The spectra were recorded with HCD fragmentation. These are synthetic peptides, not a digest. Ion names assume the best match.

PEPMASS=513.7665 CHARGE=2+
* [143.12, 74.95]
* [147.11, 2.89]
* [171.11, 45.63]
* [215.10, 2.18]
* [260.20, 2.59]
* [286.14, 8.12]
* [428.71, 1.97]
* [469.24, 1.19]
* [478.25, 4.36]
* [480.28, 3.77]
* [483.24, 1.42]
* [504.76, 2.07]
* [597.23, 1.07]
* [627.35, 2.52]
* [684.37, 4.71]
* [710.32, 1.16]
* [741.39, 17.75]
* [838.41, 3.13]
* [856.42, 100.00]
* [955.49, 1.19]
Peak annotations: 147.11 y1 +K | 260.20 y2 +L | 480.28 y4 +GY | 627.35 y5 +F | 684.37 y6 +G | 741.39 y7 +G | 856.42 y8 +D | 428.71 y8 2+ | 955.49 y9 +V | 478.25 y9 2+ | 171.11 b2 +AV | 286.14 b3 +D | 838.41 y8-H2O | 469.24 y9-H2O 2+ | 143.12 a2 | 504.76 precursor-H2O 2+ | 215.10 VD internal
Proposed sequence: AVDGGFGYLK, very high, 99%
Theoretical neutral mass: 1025.5182 Da
Mass error: +0.2 ppm
Measured neutral mass: 1025.518 Da